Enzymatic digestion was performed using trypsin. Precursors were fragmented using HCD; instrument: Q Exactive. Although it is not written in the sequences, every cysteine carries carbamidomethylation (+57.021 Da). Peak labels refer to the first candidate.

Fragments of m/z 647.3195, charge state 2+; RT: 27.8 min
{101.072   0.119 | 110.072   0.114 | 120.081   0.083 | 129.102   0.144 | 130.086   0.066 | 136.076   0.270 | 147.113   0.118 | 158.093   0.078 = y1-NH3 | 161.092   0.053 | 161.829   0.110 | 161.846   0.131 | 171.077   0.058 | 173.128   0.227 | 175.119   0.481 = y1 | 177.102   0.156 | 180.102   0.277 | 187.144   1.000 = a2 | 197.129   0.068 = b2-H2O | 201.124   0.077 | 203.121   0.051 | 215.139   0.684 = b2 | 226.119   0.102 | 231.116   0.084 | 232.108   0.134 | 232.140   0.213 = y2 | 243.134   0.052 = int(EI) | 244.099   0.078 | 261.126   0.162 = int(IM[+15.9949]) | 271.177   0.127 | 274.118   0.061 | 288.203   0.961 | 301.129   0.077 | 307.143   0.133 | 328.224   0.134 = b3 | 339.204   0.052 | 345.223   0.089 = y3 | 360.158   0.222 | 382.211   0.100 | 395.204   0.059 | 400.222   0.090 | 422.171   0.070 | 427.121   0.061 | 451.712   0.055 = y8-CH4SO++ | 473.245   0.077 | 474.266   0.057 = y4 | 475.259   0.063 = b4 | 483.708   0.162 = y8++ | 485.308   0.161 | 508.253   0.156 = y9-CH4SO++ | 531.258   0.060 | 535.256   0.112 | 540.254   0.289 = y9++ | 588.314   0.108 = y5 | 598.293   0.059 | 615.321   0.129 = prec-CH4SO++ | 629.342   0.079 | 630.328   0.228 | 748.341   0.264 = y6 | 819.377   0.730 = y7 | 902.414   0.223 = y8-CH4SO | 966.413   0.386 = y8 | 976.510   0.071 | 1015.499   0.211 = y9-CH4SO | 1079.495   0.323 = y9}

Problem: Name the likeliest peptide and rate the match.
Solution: TIIM[+15.9949]ACNEIGR
Reliability: confident

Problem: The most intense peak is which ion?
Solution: m/z 187.144 is assigned as a2, that is, the first 2 residues (TI), charge 1+, minus CO.

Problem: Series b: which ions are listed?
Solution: b2, b3 and b4.

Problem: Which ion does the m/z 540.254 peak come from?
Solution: The peak at m/z 540.254 is the ion y9++, which here means the last 9 residues (IMACNEIGR), charge 2+.